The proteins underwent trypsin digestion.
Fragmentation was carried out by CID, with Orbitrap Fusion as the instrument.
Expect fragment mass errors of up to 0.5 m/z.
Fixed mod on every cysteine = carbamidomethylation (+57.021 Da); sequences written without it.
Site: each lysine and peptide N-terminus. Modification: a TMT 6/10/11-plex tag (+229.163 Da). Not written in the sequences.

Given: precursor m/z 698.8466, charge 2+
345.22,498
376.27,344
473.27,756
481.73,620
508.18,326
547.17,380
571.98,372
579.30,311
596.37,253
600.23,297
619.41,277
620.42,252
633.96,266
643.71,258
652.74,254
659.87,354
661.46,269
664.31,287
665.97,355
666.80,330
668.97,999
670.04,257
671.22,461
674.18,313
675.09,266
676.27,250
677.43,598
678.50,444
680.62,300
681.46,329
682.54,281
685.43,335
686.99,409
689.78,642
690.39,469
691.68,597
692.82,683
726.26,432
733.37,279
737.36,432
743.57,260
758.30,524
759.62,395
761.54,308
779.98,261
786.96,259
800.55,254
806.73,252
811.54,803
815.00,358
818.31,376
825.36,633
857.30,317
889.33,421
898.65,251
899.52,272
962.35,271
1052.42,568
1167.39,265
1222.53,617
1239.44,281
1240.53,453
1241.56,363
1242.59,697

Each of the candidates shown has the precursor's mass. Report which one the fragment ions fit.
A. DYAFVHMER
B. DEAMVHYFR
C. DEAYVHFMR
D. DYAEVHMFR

Choose A, DYAFVHMER. Per candidate, the matched b and y ions number 14 for A, 4 for B, 4 for C and 8 for D.

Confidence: 99%
What each peak is:
671.22 y5+
818.31 y6+
889.33 y7+
1052.42 y8+
345.22 b1+
508.18 b2+
579.30 b3+
726.26 b4+
825.36 b5+
962.35 b6+
1222.53 b8+
689.78 p-H2O++